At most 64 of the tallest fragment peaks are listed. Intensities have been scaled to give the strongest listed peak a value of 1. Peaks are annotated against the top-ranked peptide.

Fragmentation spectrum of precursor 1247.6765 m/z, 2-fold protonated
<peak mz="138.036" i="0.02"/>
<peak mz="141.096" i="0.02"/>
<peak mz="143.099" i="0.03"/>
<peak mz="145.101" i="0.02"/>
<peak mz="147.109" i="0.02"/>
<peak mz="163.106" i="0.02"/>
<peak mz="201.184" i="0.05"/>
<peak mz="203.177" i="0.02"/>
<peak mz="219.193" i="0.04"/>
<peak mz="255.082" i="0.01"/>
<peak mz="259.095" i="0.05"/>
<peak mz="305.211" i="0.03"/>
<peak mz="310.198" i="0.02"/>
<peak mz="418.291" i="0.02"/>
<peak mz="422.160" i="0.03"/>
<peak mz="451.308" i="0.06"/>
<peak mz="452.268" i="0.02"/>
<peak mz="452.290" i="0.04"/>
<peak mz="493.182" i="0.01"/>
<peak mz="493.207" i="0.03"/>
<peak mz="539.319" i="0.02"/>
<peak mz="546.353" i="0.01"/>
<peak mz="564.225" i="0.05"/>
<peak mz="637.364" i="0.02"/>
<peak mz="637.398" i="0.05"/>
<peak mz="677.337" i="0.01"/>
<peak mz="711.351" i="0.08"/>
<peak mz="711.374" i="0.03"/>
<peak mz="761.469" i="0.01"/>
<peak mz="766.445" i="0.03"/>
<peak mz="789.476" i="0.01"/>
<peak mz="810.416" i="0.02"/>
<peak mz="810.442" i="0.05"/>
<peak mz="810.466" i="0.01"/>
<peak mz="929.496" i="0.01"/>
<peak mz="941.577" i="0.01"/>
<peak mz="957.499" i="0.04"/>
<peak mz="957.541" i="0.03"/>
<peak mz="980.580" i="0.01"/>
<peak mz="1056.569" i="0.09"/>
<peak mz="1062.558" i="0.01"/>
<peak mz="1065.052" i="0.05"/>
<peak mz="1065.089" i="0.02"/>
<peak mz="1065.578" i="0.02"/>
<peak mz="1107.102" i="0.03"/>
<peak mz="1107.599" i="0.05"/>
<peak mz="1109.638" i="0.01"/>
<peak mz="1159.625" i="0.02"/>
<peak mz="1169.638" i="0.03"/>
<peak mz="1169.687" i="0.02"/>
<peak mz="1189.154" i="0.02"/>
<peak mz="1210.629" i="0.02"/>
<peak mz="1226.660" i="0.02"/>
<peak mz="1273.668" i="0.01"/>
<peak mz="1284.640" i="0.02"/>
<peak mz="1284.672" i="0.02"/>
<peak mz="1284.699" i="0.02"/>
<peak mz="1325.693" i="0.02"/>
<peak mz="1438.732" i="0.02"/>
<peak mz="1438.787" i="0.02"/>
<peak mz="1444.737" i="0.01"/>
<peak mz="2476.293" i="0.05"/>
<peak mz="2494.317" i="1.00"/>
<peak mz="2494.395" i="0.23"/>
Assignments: [(637.398, "y2"), (766.445, "y3"), (980.580, "y5"), (1325.693, "y8"), (1438.787, "y9"), (452.290, "b1"), (539.319, "b2"), (711.351, "b4"), (810.442, "b5"), (957.499, "b6"), (1056.569, "b7"), (1169.638, "b8"), (1284.672, "b9"), (711.374, "y9-NH3 2+"), (305.211, "intact tag")]
Proposed peptides: {"[iTRAQ8plex]-FSGDVFVLDTETLEWK[iTRAQ8plex]": "99%"}
PTMs: an iTRAQ 8-plex tag on the N-terminus and an iTRAQ 8-plex tag on K16
Calculated monoisotopic mass: 2493.3253 Da
Bond coverage: 11 of 15
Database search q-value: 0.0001
Species: Arachis hypogaea
Stretches of unproven order: G3-D4, T10-E11, T12-L13, W15-K16

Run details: organism=Arachis hypogaea. Sample conditions: run type: fraction series; material: shell; extract: high-pH reversed-phase peptide fraction; itraq channels: mixed treatment conditions. The sample was digested using trypsin. Measured on TripleTOF 5600.